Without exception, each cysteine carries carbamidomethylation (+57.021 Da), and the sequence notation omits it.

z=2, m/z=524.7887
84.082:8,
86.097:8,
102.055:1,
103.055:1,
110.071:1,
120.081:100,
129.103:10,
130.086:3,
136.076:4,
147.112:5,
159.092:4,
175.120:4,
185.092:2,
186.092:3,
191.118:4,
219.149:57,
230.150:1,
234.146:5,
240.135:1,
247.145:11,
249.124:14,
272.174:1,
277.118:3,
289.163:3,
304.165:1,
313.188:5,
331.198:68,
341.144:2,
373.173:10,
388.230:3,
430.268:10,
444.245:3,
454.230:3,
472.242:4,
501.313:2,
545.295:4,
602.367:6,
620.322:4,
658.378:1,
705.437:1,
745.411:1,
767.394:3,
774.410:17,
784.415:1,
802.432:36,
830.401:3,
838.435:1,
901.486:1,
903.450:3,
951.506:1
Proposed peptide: FVGSIDVPSK, probability 99%
PTMs: none
Chemical formula: C48H77N11O15
Theoretical neutral mass: 1047.5601 Da
Error: +2.7 ppm
Bonds covered: 8 of 9
From protein: Homoserine dehydrogenase (BJF96_g3036, A0A2J8CAD4)
Taxon: Verticillium dahliae
Observed mass: 1047.563 Da
Annotated peaks:
y1	147.112
y2	234.146
y3	331.198
y4	430.268
y5	545.295
y6	658.378
y7	745.411
y8	802.432
b2	247.145
b3	304.165
y1-H2O	129.103
y1-NH3	130.086
y3-H2O	313.188
y8-H2O	784.415
a2	219.149
int. PS	185.092
int. GSID	373.173
imm K-NH3	84.082
imm L/I	86.097
imm F	120.081

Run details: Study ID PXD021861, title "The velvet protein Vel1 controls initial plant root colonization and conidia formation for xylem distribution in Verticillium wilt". This one is from Verticillium dahliae JR2. The sample: strain: JR2; material: mycelium; medium: potato dextrose medium; time: 72 h growth; extract: GFP-Trap affinity pull-down. Protein cleavage by trypsin. Recorded on Q Exactive HF. Fragments with a clear isotope pattern were recalculated as singly charged ions.